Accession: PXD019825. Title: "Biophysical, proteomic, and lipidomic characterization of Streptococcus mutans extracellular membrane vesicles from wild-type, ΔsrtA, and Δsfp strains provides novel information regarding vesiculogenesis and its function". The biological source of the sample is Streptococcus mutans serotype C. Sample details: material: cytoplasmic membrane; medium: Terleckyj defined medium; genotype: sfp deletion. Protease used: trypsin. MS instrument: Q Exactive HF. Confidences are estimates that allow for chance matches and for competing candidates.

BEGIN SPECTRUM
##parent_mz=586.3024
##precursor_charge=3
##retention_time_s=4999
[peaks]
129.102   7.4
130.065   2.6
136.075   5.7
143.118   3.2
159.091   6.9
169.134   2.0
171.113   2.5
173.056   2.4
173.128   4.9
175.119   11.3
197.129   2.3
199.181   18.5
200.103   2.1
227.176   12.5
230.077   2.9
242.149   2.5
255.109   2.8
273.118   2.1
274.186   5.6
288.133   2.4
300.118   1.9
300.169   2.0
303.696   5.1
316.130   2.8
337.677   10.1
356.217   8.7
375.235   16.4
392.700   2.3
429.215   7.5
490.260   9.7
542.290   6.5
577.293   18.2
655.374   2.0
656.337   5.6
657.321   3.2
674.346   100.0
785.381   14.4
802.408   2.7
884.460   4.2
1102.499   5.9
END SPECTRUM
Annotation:
143.118,int(LG-CO)
159.091,imm(W)
171.113,int(LG)
173.056,int(GN(+0.98))
175.119,y1
199.181,a2
200.103,int(AQ)
227.176,b2
230.077,int(GN(+0.98)G)
274.186,y2
288.133,int(EW-CO)
300.118,int(PSD)
300.169,int(WL)
316.130,int(EW)
337.677,y6^2
356.217,b3
375.235,y3
392.700,y7-H2O^2
429.215,int(LEW)
490.260,y4
542.290,b4
577.293,y5
655.374,b5
656.337,y6-H2O
657.321,y6-NH3
674.346,y6
785.381,y7-NH3
802.408,y7
884.460,b8
1102.499,y11
Plausible peptides:
1. ILEWLGN(+0.98)GAQPSDTVR (prob. 95%)
Modifications: deamidation on N7 | Elemental formula: C77H121N21O26 | Precursor error: +3.5 ppm | Backbone bonds with an ion: 12 of 15 | Precursor neutral mass: 1755.885 Da | Order not shown by the fragments: G6-G8